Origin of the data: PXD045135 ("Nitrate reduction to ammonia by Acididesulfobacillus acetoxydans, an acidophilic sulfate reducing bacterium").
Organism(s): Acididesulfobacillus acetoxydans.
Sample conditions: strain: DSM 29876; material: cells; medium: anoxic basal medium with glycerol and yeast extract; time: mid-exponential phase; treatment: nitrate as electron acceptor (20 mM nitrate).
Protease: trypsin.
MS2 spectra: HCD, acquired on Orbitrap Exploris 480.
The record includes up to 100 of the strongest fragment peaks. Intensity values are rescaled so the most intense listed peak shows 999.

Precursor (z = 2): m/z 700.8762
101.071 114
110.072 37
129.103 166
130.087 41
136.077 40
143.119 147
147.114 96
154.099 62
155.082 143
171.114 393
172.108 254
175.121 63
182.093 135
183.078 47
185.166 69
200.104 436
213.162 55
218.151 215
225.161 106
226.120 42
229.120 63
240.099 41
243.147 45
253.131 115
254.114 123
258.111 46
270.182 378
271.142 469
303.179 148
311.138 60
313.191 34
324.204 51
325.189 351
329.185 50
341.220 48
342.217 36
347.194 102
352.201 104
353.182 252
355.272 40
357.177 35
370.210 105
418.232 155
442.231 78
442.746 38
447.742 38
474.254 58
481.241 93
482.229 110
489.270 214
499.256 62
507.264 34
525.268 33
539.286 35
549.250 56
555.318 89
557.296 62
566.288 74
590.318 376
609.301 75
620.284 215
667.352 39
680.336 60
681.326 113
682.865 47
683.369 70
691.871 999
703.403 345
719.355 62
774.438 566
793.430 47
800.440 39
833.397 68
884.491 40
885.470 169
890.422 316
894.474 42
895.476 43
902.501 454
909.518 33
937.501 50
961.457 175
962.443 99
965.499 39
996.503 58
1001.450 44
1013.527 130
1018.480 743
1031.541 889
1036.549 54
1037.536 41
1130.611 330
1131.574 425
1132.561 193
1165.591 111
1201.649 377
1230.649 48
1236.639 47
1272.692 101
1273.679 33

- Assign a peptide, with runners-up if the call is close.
  #1 QAAVEQALTAAEAK: secure

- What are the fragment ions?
  a1 at 101.071; y1-18 at 129.103; y1-17 at 130.087; y1 at 147.114; a2 at 172.108; b2-18 at 182.093; b2-17 at 183.078; b2 at 200.104; y2 at 218.151; internal VE at 229.120; internal EQ-18 at 240.099; a3 at 243.147; b3-18 at 253.131; b3-17 at 254.114; internal EQ at 258.111; b3 at 271.142; internal QAL at 313.191; y3-18 at 329.185; a4 at 342.217; y3 at 347.194; y7(2+) at 352.201; b4-17 at 353.182; internal VEQ at 357.177; b4 at 370.210; y4 at 418.232; internal EQAL at 442.231; y9-18(2+) at 442.746; b5-18 at 481.241; b5-17 at 482.229; y5 at 489.270; b5 at 499.256; y10-18(2+) at 507.264; y11-17(2+) at 557.296; y6 at 590.318; b6-18 at 609.301; b7-18 at 680.336; b7-17 at 681.326; precursor-18(2+) at 691.871; y7 at 703.403; y8 at 774.438; b8-18 at 793.430; y9-18 at 884.491; y9-17 at 885.470; b9-18 at 894.474; b9-18 13C at 895.476; y9 at 902.501; y10-18 at 1013.527; y10 at 1031.541; b11-18 at 1036.549; b11-17 at 1037.536; y11 at 1130.611; b12-18 at 1165.591; y12 at 1201.649; b13-18 at 1236.639; y13 at 1272.692
Likely also present: VAVLGAGNVAMDGAR, 2+, precursor 700.87. Ions: b2 at 171.114; y1 at 175.121; b3 at 270.182; y3 at 303.179; y5 at 549.250; y6 at 620.284; y7 at 719.355; y8 at 833.397; y9 at 890.422; y10 at 961.457; y11 at 1018.480